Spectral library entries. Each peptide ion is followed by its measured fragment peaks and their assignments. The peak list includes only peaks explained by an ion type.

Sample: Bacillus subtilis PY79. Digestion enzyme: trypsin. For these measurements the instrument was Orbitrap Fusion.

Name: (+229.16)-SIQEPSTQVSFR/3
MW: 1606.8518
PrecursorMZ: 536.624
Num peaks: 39
101.0713 10 immonium Q
102.0553 13 immonium E
120.0812 8 immonium F
158.0929 4 y1-NH3
167.0820 6 int PS-H2O
175.1195 18 y1
185.0926 6 int PS
230.1143 8 int TQ
230.1710 30 whole tag
289.2084 5 a1
305.1620 7 y2-NH3
317.2033 36 b1
322.1886 7 y2
392.1945 8 y3-NH3
402.2930 32 a2
409.2211 32 y3
412.2773 6 b2-H2O
414.2000 6 int PSTQ
430.2879 89 b2
491.2634 4 y4-NH3
508.2898 41 y4
530.3520 20 a3
558.3471 100 b3
618.3383 9 y5-H2O
619.3228 16 y5-NH3
636.3488 34 y5
659.3951 38 a4
670.3645 7 b4-NH3
687.3901 98 b4
737.3969 43 y6
784.4377 6 b5
806.4185 5 y7-H2O
807.4072 4 y7-NH3
824.4288 56 y7
853.4644 7 b6-H2O
871.4747 5 b6
903.4709 15 y8-H2O
921.4818 75 y8
1050.5253 5 y9
Posterior probability: 0.99